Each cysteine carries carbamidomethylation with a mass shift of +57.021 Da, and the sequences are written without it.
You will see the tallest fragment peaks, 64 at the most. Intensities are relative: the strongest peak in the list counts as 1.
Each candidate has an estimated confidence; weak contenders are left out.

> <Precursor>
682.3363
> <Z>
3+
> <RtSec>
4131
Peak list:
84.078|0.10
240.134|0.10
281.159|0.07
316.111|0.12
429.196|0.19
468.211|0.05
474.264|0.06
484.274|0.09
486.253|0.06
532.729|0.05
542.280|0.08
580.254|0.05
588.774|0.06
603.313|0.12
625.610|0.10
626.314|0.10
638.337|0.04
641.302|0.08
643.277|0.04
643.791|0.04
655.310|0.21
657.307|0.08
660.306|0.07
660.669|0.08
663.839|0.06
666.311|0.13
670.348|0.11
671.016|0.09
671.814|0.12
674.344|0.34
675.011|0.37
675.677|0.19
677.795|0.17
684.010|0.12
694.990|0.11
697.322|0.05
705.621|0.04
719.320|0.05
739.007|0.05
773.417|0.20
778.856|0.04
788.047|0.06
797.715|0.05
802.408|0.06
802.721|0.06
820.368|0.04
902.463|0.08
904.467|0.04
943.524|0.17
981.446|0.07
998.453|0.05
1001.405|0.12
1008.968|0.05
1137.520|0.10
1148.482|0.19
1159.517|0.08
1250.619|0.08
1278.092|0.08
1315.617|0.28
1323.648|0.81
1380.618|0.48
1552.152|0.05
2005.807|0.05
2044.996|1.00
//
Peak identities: y4 474.264 | y5 +E 603.313 | y6 +A 674.344 | y7 +V 773.417 | y9 +GI 943.524 | b12 1159.517 | precursor 2044.996
Putative IDs:
* YGGPGYDAVTVGIVAEEIGR with a sodium ion in place of a proton (+21.982 Da); the site is not settled (0.40)

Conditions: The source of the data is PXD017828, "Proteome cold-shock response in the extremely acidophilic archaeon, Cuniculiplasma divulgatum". Sample origin: Cuniculiplasma divulgatum. Cells bead-beaten in ammonium bicarbonate with protease inhibitors; RapiGest denaturation, DTT/iodoacetamide, overnight trypsin digestion; glycophosphorylase B standard spiked; nanoACQUITY UPLC with SYNAPT G2-Si label-free quantification. The sample: strain: S5 (JCM 30642T); material: cells; medium: modified DSMZ medium 88. The digestion used trypsin.